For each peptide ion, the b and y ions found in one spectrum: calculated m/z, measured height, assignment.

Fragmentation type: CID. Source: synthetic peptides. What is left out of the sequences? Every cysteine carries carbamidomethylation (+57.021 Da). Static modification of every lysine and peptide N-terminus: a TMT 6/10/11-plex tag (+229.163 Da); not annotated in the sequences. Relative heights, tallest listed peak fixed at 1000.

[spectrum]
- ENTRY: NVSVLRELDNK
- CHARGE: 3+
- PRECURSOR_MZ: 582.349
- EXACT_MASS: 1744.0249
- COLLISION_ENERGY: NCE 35
#m/e,RelativeIntensity,annotation
344.213,60,b1
376.276,60,y1
443.282,50,b2
449.787,120,b6++
490.319,730,y2
502.290,20,y6++
514.309,90,b7++
530.314,60,b3
558.832,20,y7++
570.851,40,b8++
605.346,130,y3
608.367,20,y8++
628.364,970,b9++
629.382,1000,b4
651.883,50,y9++
685.385,90,b10++
701.417,110,y10++
718.430,80,y4
742.466,90,b5
847.472,70,y5
1255.721,20,b9

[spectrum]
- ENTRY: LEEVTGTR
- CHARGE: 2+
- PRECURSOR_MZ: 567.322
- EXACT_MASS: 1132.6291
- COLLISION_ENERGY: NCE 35
#m/e,RelativeIntensity,annotation
175.119,120,y1
276.167,20,y2
333.188,60,y3
343.254,280,b1
434.236,120,y4
472.297,580,b2
533.304,730,y5
601.339,1000,b3
662.347,510,y6
700.408,680,b4
791.389,580,y7
801.456,490,b5
858.477,310,b6
959.525,420,b7

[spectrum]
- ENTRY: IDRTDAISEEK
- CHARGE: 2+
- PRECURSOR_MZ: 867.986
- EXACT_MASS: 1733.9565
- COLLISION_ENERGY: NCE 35
#m/e,RelativeIntensity,annotation
343.254,30,b1
376.276,220,y1
415.732,10,b5++
458.281,170,b2
505.318,190,y2
614.382,40,b3
615.830,20,b9++
634.361,50,y3
639.349,630,y9++
680.351,50,b10++
696.862,60,y10++
715.430,30,b4
721.393,190,y4
830.457,890,b5
834.477,80,y5
901.494,60,b6
905.514,1000,y6
1014.578,110,b7
1020.541,70,y7
1101.610,20,b8
1121.589,110,y8
1230.653,200,b9
1277.690,180,y9
1359.695,210,b10
1392.717,20,y10

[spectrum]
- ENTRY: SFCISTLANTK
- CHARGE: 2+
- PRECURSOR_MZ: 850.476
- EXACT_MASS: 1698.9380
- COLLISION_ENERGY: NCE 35
#m/e,RelativeIntensity,annotation
317.202,150,b1
376.276,460,y1
464.271,210,b2
477.323,240,y2
591.366,520,y3
618.845,20,y9++
624.301,630,b3
662.403,880,y4
737.385,520,b4
775.488,420,y5
824.417,330,b5
876.535,350,y6
925.465,380,b6
963.567,1000,y7
1038.549,370,b7
1076.651,340,y8
1109.586,420,b8
1223.629,240,b9
1236.682,400,y9
1324.677,170,b10
1383.750,280,y10

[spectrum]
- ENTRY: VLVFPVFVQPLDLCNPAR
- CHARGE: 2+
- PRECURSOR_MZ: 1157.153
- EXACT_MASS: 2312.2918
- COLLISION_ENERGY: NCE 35
#m/e,RelativeIntensity,annotation
329.239,60,b1
442.323,300,b2
457.252,10,y4
541.391,510,b3
617.282,10,y5
688.460,480,b4
730.366,330,y6
785.512,20,b5
813.427,10,y14++
845.393,30,y7
884.581,100,b6
886.961,20,y15++
1031.649,90,b7
1055.530,250,y9
1130.718,100,b8
1183.589,80,y10
1258.776,130,b9
1282.657,100,y11
1429.726,140,y12
1468.913,20,b11
1528.794,50,y13
1583.940,130,b12
1625.847,1000,y14
1772.915,410,y15
1857.055,10,b14
1871.984,110,y16
1971.098,10,b15
1985.068,100,y17

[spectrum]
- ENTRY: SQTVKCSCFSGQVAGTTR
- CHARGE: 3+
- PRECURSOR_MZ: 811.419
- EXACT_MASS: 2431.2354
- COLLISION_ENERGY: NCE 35
#m/e,RelativeIntensity,annotation
276.167,36,y2
317.202,107,b1
377.214,36,y3
434.236,143,y4
445.261,179,b2
501.821,428,b5++
505.273,214,y5
546.308,214,b3
581.836,357,b6++
604.341,214,y6
625.352,250,b7++
645.377,214,b4
705.368,536,b8++
715.811,71,y13++
732.400,143,y7
778.902,428,b9++
789.421,500,y8
822.418,179,b10++
850.929,107,b11++
876.453,428,y9
894.440,464,y14++
914.958,1000,b12++
943.974,107,y15++
964.492,679,b13++
994.498,357,y16++
1000.011,643,b14++
1002.635,107,b5
1023.522,357,y10
1028.521,286,b15++
1058.527,214,y17++
1079.045,214,b16++
1129.569,607,b17++
1183.552,179,y11
1249.698,36,b7
1270.584,214,y12
1430.615,179,y13